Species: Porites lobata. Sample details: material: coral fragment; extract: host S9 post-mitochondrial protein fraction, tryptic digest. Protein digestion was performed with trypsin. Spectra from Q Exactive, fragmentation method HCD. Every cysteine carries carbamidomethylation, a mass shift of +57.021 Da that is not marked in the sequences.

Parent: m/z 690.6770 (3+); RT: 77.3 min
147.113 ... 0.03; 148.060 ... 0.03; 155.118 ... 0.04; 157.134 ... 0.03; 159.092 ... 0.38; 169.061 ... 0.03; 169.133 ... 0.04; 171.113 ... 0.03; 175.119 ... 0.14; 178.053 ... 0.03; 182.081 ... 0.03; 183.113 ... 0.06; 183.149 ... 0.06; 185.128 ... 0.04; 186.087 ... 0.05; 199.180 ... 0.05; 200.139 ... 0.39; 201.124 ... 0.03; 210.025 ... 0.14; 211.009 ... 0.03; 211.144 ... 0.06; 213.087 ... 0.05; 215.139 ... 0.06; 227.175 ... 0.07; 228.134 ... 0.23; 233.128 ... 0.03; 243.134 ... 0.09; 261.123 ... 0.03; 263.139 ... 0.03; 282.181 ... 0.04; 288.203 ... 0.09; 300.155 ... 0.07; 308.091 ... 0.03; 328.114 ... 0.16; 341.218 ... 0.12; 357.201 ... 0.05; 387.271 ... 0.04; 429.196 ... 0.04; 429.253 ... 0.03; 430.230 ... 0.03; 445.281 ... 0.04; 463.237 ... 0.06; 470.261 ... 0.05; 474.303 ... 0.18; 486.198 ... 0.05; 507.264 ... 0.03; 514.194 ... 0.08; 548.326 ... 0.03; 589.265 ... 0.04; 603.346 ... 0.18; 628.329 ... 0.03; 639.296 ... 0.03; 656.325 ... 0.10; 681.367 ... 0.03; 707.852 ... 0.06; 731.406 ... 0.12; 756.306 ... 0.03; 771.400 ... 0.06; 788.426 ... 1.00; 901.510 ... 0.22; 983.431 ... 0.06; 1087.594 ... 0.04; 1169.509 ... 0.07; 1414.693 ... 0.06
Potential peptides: {"NILEGEPDDWLGQESVLR": "confident"}
Elemental formula: C90H140N24O32
Calculated monoisotopic mass: 2069.0065 Da
Precursor mass error: +1.3 ppm
Bonds covered: 13 of 17
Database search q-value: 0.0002
Organism: Porites lobata
Precursor neutral mass: 2069.009 Da
Order not shown by the fragments: N1-I2, G5-E6, P7-D9
Peaks accounted for:
| m/z | ion |
|---|---|
| 175.12 | y1 |
| 288.20 | y2 |
| 387.27 | y3 |
| 474.30 | y4 |
| 603.35 | y5 |
| 731.41 | y6 |
| 788.43 | y7 |
| 901.51 | y8 |
| 1087.59 | y9 |
| 1414.69 | y12 |
| 707.85 | y12²⁺ |
| 228.13 | b2 |
| 341.22 | b3 |
| 470.26 | b4 |
| 656.33 | b6 |
| 983.43 | b9 |
| 1169.51 | b10 |
| 357.20 | y6-H2O²⁺ |
| 771.40 | y7-NH3 |
| 639.30 | b6-NH3 |
| 200.14 | a2 |
| 628.33 | a6 |
| 171.11 | internal LG |
| 186.09 | internal GQ |
| 199.18 | internal IL-CO |
| 213.09 | internal PD |
| 215.14 | internal LE-CO |
| 227.18 | internal IL |
| 243.13 | internal LE |
| 300.16 | internal LEG |
| 328.11 | internal PDD |
| 429.20 | internal LEGE |
| 514.19 | internal PDDW |
| 159.09 | W immonium |